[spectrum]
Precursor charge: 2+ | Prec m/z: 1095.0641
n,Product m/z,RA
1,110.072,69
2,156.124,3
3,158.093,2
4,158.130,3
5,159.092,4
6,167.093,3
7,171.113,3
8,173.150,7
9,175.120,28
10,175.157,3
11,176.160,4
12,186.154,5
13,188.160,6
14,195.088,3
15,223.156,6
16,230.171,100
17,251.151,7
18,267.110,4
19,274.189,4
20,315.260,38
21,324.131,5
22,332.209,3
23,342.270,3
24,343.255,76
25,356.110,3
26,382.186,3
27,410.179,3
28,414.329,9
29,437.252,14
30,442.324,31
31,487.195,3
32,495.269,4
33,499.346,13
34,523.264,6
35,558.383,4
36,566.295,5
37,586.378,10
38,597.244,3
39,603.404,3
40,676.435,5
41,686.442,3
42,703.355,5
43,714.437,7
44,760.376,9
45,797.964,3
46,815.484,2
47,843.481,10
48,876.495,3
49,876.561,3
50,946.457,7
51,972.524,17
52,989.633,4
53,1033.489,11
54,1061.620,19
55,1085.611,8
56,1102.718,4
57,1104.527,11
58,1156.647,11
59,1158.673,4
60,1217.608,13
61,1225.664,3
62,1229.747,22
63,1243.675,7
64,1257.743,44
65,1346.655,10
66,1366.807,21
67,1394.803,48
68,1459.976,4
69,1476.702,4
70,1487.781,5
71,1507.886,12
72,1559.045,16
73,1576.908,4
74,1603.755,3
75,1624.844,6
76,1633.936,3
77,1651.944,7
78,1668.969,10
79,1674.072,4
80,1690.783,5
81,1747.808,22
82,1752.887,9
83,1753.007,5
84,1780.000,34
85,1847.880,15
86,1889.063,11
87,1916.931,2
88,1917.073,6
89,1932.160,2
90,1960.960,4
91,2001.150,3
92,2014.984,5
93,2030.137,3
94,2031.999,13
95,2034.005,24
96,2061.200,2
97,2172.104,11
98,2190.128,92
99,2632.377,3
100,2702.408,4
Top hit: (tmt)-LVGSQEELASWGHEYVR [99%]
Modified residues: a TMT 6/10/11-plex tag on the N-terminus
Theoretical neutral mass: 2188.1116 Da
Matched intensity: 51%
Backbone bonds with an ion: 16 of 16
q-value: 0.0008
Source protein: 26S proteasome non-ATPase regulatory subunit 2 (PSMD2, Q13200)
Position in protein: 144-160
Observed mass: 2188.114 Da
Order taken from the database: none
Peak identities: 110.07 H immonium, 158.09 y1-NH3, 159.09 W immonium, 167.09 int. GH-CO, 175.12 y1, 195.09 int. GH, 230.17 tag ion, 267.11 int. HE, 274.19 y2, 315.26 a1, 324.13 int. GHE, 343.26 b1, 414.33 a2, 437.25 y3, 442.32 b2, 487.20 int. GHEY, 499.35 b3, 558.38 a4, 566.30 y4, 586.38 b4, 686.44 a5, 703.36 y5, 714.44 b5, 760.38 y6, 815.48 a6, 843.48 b6, 946.46 y7, 972.52 b7, 1033.49 y8, 1085.61 b8, 1104.53 y9, 1156.65 b9, 1217.61 y10, 1225.66 b10-H2O, 1243.68 b10, 1346.66 y11, 1603.76 y13, 1690.78 y14, 1747.81 y15, 1752.89 b14

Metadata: This sample is of Homo sapiens origin. Digestion was done with trypsin. The instrument in this experiment was Q Exactive HF-X. Fragment peaks have been charge-reduced to 1+ wherever their charge could be determined.